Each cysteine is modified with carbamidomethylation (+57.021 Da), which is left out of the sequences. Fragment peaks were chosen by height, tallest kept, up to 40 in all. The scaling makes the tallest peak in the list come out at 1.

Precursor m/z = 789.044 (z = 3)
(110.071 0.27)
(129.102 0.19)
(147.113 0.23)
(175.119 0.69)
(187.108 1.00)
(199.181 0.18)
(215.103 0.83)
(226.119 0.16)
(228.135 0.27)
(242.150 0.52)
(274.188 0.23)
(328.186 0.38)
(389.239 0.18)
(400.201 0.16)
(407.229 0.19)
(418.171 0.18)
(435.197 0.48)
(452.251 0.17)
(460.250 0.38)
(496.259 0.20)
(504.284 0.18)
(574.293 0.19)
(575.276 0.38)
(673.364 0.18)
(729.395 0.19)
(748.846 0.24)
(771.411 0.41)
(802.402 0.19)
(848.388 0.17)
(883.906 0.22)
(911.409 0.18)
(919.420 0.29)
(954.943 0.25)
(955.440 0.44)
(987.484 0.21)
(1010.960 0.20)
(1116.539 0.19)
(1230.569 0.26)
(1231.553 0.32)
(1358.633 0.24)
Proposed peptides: {"DVLQAAAAEHQDQGQEVNGEVR selected as M+1": "fairly high"}
Modifications: none | Formula: C96H154N32O38 | Monoisotopic mass: 2363.1102 Da | Explained intensity: 60% | Organism: Homo sapiens | Neutral mass: 2364.110 Da (M+1 peak) | Stretches of unproven order: D1-V2, A8-H10, D12-Q13, G14-Q15, G19-E20
Fragment assignments:
175.119 y1
274.188 y2
460.250 y4
574.293 y5
673.364 y6
802.402 y7
987.484 y9
1230.569 y11
1358.633 y12
848.388 y15 2+
883.906 y16 2+
919.420 y17 2+
954.943 y18 2+
215.103 b2
328.186 b3
1116.539 b11-H2O
187.108 a2
242.150 int LQ
110.071 Imm-H
955.440 y18 2+ iso1

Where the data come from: The sample was taken from Homo sapiens. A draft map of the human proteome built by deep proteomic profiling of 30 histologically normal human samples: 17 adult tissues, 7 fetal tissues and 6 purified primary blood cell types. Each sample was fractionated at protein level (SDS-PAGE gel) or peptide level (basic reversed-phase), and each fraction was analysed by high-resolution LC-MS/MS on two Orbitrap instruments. Sample details: clinical group: histologically normal; time: adult; material: ovary; extract: SDS-PAGE gel protein fractionation; method: gel fractionation, LTQ Orbitrap Elite; fraction: 06. Enzyme: trypsin. Fragmentation type: HCD.